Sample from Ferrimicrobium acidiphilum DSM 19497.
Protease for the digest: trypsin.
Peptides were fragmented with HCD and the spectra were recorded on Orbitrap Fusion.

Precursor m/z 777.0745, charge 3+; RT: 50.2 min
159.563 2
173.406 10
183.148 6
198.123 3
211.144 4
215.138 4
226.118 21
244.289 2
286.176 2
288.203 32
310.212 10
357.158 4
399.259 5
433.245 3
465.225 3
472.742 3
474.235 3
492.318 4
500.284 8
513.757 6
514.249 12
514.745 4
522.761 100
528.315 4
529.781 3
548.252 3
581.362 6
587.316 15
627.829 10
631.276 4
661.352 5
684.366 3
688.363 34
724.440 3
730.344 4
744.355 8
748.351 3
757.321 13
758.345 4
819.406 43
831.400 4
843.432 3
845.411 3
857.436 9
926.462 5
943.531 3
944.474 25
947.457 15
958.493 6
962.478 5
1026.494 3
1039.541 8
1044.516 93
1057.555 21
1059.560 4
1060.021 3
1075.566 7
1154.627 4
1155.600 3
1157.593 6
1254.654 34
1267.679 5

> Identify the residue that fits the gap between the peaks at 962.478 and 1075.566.
Gap: 113.088 | Match: leucine or isoleucine (L/I) | Residue mass: 113.084

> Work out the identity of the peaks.
y2 (288.203) | y4 (500.284) | y5 (587.316) | y6 (688.363) | y7 (819.406) | y8 (947.457) | y8^2+ (474.235) | y9 (1044.516) | y9^2+ (522.761) | y10 (1157.593) | y11 (1254.654) | y11^2+ (627.829) | y12^2+ (684.366) | b2 (215.138) | b4 (399.259) | b6 (661.352) | b9 (962.478) | b10 (1075.566) | y8-H2O^2+ (465.225) | y9-H2O (1026.494) | y9-H2O^2+ (513.757) | y9-NH3^2+ (514.249) | b3-H2O (310.212) | b5-H2O (528.315) | b8-H2O (857.436) | b9-H2O (944.474) | b10-H2O (1057.555) | b11-H2O (1154.627) | b12-H2O (1267.679) | int LP-CO (183.148) | int PQ-CO (198.123) | int LP (211.144) | int PQ (226.118) | int TIA (286.176) | int PQM (357.158) | int TIAF (433.245)

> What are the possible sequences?
LTIAFDDVSLPLPQMTSPDIR
Certainty: 99%
Next best: none close

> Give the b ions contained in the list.
b2, b4, b6, b9 and b10.

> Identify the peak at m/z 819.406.
Peak m/z 819.406 -> y7: the last 7 residues (MTSPDIR), charge 1+.